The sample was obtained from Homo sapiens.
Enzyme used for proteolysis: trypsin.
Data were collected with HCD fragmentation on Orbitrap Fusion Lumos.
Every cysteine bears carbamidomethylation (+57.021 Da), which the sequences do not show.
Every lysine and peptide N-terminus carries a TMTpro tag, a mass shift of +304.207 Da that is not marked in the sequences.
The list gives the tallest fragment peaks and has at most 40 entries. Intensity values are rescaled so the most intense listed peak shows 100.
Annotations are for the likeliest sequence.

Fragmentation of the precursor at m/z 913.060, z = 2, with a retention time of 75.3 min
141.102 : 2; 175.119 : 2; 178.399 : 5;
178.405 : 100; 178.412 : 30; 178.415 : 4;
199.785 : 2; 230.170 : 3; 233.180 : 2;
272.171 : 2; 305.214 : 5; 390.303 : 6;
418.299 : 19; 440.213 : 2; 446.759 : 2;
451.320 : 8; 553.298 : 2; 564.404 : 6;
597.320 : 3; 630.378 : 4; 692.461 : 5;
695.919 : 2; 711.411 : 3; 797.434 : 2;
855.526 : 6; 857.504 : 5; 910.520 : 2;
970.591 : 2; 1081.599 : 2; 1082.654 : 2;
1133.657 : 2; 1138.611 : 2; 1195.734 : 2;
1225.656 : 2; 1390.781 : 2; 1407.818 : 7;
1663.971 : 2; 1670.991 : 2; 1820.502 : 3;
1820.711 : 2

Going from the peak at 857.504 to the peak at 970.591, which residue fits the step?
They sit 113.087 apart, and that matches leucine or isoleucine (L/I) (residue mass 113.084).

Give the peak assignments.
cleaved tag 305.214
a_1 390.303
b_1 418.299
int PDIN 440.213
y_1 451.320
int PDINI 553.298
y_2 564.404
b_3 630.378
y_3 692.461
y_4 855.526
b_5 857.504
b_6 970.591
y_6 1082.654
b_7 1133.657
y_7 1195.734
y_9-NH3 1390.781
y_9 1407.818

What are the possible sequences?
LPDINIYQLK 99%

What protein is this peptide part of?
Histone-lysine N-methyltransferase SMYD3 (SMYD3, Q9H7B4), residues 320 to 329.

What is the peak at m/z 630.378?
Ion: b_3. m/z: 630.378. Corresponds to the first 3 residues (LPD), charge 1+.